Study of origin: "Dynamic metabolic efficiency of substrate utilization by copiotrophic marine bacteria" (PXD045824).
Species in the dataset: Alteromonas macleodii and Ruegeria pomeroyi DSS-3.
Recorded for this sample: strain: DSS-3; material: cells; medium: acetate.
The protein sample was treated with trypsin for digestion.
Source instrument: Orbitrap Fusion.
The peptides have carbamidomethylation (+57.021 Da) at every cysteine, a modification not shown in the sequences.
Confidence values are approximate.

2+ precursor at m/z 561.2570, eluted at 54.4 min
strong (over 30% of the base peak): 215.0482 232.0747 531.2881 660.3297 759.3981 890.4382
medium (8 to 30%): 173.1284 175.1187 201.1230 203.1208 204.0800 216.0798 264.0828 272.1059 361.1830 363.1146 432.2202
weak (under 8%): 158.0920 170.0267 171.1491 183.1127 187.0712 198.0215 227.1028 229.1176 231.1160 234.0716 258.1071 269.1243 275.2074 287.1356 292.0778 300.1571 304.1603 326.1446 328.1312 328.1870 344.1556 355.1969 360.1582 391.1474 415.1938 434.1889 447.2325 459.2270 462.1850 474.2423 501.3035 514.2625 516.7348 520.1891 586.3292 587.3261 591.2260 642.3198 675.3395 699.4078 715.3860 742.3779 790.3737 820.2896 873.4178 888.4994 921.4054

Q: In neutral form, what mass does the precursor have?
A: M = (m/z − 1.00728) × 2 = 1120.499 Da.

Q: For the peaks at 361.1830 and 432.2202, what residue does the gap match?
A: The two peaks differ by 71.0372; this matches alanine (A), residue mass 71.0371.

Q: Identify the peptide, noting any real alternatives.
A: ACMVEVAGER
How sure: 99%

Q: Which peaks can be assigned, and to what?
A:
y1	175.1187
y2	304.1603
y3	361.1830
y4	432.2202
y5	531.2881
y6	660.3297
y7	759.3981
y8	890.4382
b2	232.0747
b3	363.1146
b4	462.1850
b5	591.2260
y1-NH3	158.0920
y2-NH3	287.1356
y3-NH3	344.1556
y4-NH3	415.1938
y5-NH3	514.2625
y6-H2O	642.3198
y7-NH3	742.3779
y8-NH3	873.4178
y9-H2O++	516.7348
a2	204.0800
a4	434.1889
int GE	187.0712
int VE-CO	201.1230
int MV-CO	203.1208
int VE	229.1176
int MV	231.1160
int AGE	258.1071
int CM-CO	264.0828
int CM	292.0778
int EVA	300.1571
int VEV	328.1870
int MVE	360.1582
int CMV	391.1474
int MVEV	459.2270
int CMVE	520.1891
Probably mixed in: DGRECSDFQINGQR [z=3] - y4 474.2423, y5 587.3261, y6 715.3860, b7 820.2896